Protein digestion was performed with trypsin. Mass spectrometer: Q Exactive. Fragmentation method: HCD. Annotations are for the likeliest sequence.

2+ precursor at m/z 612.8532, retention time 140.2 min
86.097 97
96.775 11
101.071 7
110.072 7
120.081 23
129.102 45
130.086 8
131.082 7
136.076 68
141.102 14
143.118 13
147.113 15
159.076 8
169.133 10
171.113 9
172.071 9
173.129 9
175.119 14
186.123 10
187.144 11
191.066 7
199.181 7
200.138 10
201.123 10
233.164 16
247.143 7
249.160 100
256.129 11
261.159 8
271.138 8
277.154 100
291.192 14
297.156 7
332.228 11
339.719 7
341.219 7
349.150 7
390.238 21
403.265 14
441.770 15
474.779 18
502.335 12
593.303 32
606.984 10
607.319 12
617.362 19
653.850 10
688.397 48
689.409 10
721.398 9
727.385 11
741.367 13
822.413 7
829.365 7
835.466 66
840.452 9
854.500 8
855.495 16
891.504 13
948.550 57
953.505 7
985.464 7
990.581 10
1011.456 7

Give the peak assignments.
y1 (147.113) | y2 (332.228) | y3 (403.265) | y4 (502.335) | y5 (617.362) | y6 (688.397) | y7 (835.466) | y8 (948.550) | y8^2+ (474.779) | b2 (277.154) | b3 (390.238) | y1-18 (129.102) | y1-17 (130.086) | a2 (249.160) | VA-28 internal (143.118) | VA internal (171.113) | LF-28 internal (233.164) | LF internal (261.159) | imm. L/I (86.097) | imm. F (120.081) | imm. Y (136.076)

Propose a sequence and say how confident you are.
#1 YLLFADVAK(+57.02)K: 90%